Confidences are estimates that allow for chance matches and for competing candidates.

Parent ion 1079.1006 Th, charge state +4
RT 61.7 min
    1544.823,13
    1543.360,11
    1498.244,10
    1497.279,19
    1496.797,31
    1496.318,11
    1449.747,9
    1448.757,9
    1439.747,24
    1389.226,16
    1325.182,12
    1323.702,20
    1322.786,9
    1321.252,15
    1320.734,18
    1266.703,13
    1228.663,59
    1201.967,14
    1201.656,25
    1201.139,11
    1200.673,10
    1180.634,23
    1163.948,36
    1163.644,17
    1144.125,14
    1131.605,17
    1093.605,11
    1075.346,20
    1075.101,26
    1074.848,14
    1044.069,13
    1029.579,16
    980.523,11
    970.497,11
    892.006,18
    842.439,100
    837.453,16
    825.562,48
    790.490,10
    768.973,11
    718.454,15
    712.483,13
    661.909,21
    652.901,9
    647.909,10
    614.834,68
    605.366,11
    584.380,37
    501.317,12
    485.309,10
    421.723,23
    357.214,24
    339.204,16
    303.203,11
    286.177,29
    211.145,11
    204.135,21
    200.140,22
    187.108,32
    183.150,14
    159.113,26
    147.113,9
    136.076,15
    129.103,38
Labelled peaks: 614.834: y11 2+ | 1228.663: y11 | 825.562: b8 | 129.103: y1-H2O | 584.380: b6 | 187.108: b2 | 286.177: b3 | 159.113: a2 | 1075.101: p-NH3 4+ isotope | 1439.747: y26 2+ | 357.214: b4 | 200.140: internal AK | 661.909: b13 2+ | 204.135: y2 | 1323.702: y24 2+ | 1075.346: p-NH3 4+ 2nd isotope | 1320.734: b25 2+ | 892.006: b17 2+ | 1131.605: y10 | 1389.226: y25 2+ | 339.204: y6 2+ | 837.453: y15 2+ | 136.076: immonium Y | 718.454: b14 2+ | 183.150: internal IP-CO | 1144.125: y21 2+ | 1074.848: p-NH3 4+ | 712.483: b7 | 1044.069: y19 2+ | 605.366: b12 2+ | 1093.605: y20 2+ | 303.203: y3 | 211.145: internal IP | 768.973: b15 2+ | 1543.360: b29 2+ | 485.309: b5 | 790.490: y7 | 1200.673: y22 2+ | 652.901: b13-H2O 2+ | 147.113: y1 | 1448.757: y13
Call: SVVAKVKIPEGTILTMDMLTVKVGEPKGYPPEDIFNLVGK (0.99)
Modified residues: none | Elemental formula: C197H326N46O57S2 | Bonds covered: 26 of 39 | Protein match: N-acetylneuraminate-9-phosphate synthase (NANS, Q9NR45) | Residues: 294-333 | Species: Homo sapiens | Neutral mass: 4312.373 Da

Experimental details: The origin of the sample is Homo sapiens. Digested with trypsin. Frag. method: HCD.